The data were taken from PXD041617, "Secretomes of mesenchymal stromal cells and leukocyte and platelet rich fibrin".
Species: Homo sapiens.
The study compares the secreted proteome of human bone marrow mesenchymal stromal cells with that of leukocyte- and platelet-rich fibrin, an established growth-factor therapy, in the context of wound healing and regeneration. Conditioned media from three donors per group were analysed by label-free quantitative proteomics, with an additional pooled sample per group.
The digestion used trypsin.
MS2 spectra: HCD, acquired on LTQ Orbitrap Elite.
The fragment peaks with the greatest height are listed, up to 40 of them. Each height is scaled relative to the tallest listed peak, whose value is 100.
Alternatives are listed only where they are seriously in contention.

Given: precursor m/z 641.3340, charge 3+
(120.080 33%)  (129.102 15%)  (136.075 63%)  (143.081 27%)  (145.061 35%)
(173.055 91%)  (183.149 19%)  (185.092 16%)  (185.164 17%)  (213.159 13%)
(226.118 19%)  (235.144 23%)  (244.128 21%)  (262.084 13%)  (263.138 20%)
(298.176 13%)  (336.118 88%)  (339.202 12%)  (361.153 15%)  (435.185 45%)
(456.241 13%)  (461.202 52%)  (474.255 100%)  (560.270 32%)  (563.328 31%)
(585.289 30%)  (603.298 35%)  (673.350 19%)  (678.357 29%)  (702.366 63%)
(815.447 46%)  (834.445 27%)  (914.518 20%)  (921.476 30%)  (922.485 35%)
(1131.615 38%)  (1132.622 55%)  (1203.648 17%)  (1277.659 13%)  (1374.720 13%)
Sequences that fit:
  [+43.0058]-EYVLPSFEVIVEPTEK (confidence 90%)
Chemical formula: C89H136N18O29
Monoisotopic mass: 1920.9721 Da
Precursor error: +4.2 ppm
Intensity explained: 70%
Species: Homo sapiens
Stretches of unproven order: S6-E8, P13-K16
Marked peaks:
- 120.080: F immonium
- 129.102: y1-H2O+
- 136.075: Y immonium
- 145.061: a1+
- 173.055: b1+
- 185.092: int PS
- 185.164: int VL-CO
- 213.159: int VL
- 235.144: int YV-CO
- 263.138: int YV
- 298.176: int LPS
- 336.118: b2+
- 435.185: b3+
- 456.241: y4-H2O+
- 461.202: int PSFE
- 474.255: y4+
- 560.270: int PSFEV
- 585.289: y5-H2O+
- 603.298: y5+
- 673.350: int PSFEVI
- 702.366: y6+
- 815.447: y7+
- 914.518: y8+
- 1277.659: y11+
- 1374.720: y12+